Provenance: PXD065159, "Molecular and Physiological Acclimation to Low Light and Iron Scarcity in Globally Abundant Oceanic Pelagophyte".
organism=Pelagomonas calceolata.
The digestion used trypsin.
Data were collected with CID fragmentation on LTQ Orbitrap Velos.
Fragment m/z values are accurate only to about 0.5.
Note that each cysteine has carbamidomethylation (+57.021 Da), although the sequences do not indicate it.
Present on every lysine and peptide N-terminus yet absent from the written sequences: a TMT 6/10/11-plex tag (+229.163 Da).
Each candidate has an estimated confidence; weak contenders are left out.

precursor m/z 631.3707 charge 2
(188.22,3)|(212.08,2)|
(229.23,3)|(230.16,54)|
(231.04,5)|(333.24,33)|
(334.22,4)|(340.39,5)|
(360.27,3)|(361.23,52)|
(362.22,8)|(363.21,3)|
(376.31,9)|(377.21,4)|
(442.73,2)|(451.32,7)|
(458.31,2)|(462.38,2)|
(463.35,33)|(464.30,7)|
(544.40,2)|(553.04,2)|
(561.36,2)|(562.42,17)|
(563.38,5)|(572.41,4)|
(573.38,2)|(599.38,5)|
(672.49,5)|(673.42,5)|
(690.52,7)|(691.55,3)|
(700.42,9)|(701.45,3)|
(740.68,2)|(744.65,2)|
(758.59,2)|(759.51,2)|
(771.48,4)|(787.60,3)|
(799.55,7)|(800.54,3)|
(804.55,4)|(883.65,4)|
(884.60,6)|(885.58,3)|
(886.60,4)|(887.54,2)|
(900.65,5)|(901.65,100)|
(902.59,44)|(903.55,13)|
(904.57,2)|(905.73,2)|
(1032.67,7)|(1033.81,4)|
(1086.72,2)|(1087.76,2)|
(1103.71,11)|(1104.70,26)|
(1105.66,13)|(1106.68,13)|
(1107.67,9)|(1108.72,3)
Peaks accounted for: y1 376.31; y2 463.35; y3 562.42; y4 690.52; y5 804.55; y6 901.65; y6++ 451.32; b1 361.23; b2 458.31; b3 572.41; b4 700.42; b5 799.55; b6 886.60; y4-NH3 673.42; y6-H2O 883.65; y6-NH3 884.60; a1 333.24; a5 771.48; b1 M+1 362.22; y2 M+1 464.30; y3 M+1 563.38; y4 M+1 691.55; b4 M+1 701.45; b5 M+1 800.54; y6-NH3 M+1 885.58; b6 M+1 887.54; y6 M+1 902.59
Shortlist:
1) MPNQVSK - 0.99
Modified residues: only the fixed ones; Bond coverage: 6 of 6; Residues the ladder does not order: none